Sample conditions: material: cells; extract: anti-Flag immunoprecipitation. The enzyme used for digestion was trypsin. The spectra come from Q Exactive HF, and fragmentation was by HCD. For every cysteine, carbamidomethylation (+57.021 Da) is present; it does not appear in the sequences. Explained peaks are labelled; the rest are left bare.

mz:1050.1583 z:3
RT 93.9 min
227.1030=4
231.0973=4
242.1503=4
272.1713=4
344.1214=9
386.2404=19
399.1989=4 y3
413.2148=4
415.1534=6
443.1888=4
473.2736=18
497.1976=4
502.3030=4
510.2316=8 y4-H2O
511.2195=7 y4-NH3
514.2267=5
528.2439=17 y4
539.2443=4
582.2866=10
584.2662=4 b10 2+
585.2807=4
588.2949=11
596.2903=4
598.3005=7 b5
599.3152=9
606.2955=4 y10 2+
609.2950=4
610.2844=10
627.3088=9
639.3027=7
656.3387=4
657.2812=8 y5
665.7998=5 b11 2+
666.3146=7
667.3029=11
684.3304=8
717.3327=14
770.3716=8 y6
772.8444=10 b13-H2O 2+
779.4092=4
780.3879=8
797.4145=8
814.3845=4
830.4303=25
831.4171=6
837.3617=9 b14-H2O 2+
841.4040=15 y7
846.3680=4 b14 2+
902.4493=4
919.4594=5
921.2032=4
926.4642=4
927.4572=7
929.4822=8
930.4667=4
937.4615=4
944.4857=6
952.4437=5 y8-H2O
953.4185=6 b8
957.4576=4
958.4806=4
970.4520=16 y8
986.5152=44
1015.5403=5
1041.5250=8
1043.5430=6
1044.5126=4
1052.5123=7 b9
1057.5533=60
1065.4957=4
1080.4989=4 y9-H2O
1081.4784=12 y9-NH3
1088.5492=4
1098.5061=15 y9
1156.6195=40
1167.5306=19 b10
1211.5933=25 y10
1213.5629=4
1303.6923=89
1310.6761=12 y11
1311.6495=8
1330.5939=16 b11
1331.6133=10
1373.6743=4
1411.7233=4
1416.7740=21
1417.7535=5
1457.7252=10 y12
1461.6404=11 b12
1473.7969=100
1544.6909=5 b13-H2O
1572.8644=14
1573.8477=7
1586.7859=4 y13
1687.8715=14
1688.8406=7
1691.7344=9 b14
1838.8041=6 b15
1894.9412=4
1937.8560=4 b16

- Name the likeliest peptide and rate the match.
  IAFEHPEEVDYMTEFVIQEALEEHDK
Assignment confidence: very high, 99%

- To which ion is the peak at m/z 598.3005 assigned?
  The signal at m/z 598.3005 corresponds to b5, namely the first 5 residues (IAFEH), charge 1+.

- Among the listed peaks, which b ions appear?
  b5, b8, b9, b10, b11, b12, b14, b15 and b16.

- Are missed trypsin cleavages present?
  Count: 0.

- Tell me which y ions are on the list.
  y3, y4, y5, y6, y7, y8, y9, y10, y11, y12 and y13.